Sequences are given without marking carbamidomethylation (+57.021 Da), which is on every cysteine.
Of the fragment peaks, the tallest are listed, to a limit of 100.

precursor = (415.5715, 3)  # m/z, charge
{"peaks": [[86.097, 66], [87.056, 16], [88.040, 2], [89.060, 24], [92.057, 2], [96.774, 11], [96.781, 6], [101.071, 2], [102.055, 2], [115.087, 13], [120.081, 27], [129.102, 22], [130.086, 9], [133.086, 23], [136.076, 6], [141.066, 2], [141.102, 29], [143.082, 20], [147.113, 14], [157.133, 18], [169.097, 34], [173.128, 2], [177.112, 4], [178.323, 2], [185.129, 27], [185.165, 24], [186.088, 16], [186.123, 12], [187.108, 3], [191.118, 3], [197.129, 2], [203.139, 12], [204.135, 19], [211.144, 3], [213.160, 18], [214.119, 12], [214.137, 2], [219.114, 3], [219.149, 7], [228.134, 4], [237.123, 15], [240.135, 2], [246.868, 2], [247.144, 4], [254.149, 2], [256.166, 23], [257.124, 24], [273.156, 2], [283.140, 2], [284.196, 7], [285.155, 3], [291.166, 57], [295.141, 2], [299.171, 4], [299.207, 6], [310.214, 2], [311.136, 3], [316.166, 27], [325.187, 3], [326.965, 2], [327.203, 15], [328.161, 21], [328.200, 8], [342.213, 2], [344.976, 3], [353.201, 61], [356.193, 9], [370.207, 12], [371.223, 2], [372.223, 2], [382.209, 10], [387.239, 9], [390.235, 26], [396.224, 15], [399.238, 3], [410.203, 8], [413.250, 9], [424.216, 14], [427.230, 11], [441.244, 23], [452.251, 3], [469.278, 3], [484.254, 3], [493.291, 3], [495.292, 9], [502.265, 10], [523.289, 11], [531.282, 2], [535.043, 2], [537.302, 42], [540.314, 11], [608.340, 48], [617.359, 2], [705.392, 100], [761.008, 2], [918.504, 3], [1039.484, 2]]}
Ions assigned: 86.097 immonium L/I; 87.056 immonium N; 115.087 AA-CO internal; 120.081 immonium F; 129.102 y1-H2O; 130.086 y1-NH3; 141.102 PA-CO internal; 143.082 AA internal; 147.113 y1; 157.133 a2; 169.097 PA internal; 185.129 b2; 186.088 AN internal; 186.123 y2-H2O; 187.108 y2-NH3; 191.118 AF-CO internal; 197.129 VP internal; 204.135 y2; 214.119 NV internal; 219.114 AF internal; 219.149 FV-CO internal; 247.144 FV internal; 256.166 b3; 257.124 AAN internal; 273.156 y3-H2O; 285.155 ANV internal; 291.166 y3; 299.207 a4; 316.166 PAF internal; 327.203 b4; 328.161 AAAN internal; 353.201 y7++; 356.193 AANV internal; 372.223 y4-H2O; 382.209 ANVP internal; 390.235 y4; 413.250 a5; 424.216 b5-NH3; 441.244 b5; 502.265 PAFVS internal; 523.289 b6-NH3; 537.302 y5; 540.314 b6; 608.340 y6; 705.392 y7; 918.504 y9
Leading candidate: IAAANVPAFVSGK
Estimated probability: 99%
Modifications: none; Formula: C57H93N15O16; Calculated mass: 1243.6925 Da; Precursor mass error: +0.2 ppm; Backbone bonds with an ion: 11 of 12; From protein: DNA-binding protein HU-alpha (hupA, P0ACF2); Species: Escherichia coli; Precursor neutral mass: 1243.693 Da; Residues whose order the peaks leave open: I1-A2

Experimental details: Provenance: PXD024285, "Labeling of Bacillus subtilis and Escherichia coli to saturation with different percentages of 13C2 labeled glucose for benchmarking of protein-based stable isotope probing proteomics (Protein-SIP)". The study covers Escherichia coli and Bacillus subtilis subsp. subtilis 6051-HGW. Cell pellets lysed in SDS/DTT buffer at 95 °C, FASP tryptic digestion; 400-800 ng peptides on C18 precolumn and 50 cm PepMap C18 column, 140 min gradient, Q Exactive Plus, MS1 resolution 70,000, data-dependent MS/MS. The sample: strain: K12; material: cells; medium: M9 minimal medium with glucose; treatment: glucose-2-13C labeling; dose: 0% 13C2 glucose (natural abundance). The proteins had been digested by trypsin. Tandem mass spectra were obtained on Q Exactive Plus by means of HCD fragmentation.